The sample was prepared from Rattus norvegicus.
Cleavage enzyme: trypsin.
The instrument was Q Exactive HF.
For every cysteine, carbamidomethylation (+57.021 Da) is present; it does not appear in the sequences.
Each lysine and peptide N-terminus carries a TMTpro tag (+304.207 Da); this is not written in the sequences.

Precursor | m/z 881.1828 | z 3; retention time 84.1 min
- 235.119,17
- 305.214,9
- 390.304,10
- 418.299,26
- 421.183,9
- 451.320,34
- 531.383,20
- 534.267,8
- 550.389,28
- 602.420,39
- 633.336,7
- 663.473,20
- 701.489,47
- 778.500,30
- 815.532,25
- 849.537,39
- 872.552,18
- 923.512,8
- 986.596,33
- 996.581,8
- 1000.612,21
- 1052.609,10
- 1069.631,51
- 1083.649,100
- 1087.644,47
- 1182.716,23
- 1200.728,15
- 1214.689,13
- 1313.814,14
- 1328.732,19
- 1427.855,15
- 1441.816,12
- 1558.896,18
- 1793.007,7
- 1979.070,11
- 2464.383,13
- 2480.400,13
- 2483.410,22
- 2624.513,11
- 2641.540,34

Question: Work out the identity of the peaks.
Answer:
y7+: 1083.65
b8-H2O+: 1069.63
b8+: 1087.64
b4+: 701.49
b3+: 602.42
y5+: 849.54
y1+: 451.32
precursor+: 2641.54
y6+: 986.60
y4+: 778.50
y2+: 550.39
b1+: 418.30
b5+: 815.53
b9-H2O+: 1182.72
b7+: 1000.61
b2+: 531.38
y3+: 663.47
y9+: 1328.73
b12+: 1558.90
b6+: 872.55
internal-PH: 235.12
b11+: 1427.86
b9+: 1200.73
b10+: 1313.81
y8+: 1214.69
y10+: 1441.82
b16+: 1979.07
a1+: 390.30
internal-PHAD: 421.18
intact tag: 305.21
b15-H2O++: 923.51
internal-PHADI: 534.27
internal-PHADIV: 633.34
b14+: 1793.01

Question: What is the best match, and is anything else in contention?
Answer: ILAVNGQSIINMPHADIVK [firm, 99%]

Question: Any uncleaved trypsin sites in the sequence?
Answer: There are none.

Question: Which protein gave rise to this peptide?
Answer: Membrane-associated guanylate kinase, WW and PDZ domain-containing protein 2 (Magi2, O88382), residues 975 to 993.